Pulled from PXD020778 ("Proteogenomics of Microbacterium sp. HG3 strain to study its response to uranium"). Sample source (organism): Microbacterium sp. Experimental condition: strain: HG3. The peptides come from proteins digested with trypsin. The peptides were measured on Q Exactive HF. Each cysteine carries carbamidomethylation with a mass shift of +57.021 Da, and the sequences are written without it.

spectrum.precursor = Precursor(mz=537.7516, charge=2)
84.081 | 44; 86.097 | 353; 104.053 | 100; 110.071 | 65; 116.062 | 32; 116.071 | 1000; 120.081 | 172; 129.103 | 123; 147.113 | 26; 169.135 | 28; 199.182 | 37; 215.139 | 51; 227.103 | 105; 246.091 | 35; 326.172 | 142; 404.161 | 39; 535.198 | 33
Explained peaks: y1 (116.071), int. PEV (326.172), int. PE (227.103), immonium M (104.053), y2 (215.139), b4 (404.161), int. MN (246.091), b5 (535.198)
Best candidate: SAMNMPEVVP [90%]
Mods: none | Mass error: +0.1 ppm | Cleavages seen: 4 of 9 | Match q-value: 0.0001 | Measured neutral mass: 1073.489 Da | Residues the ladder does not order: S1-N4, P6-V8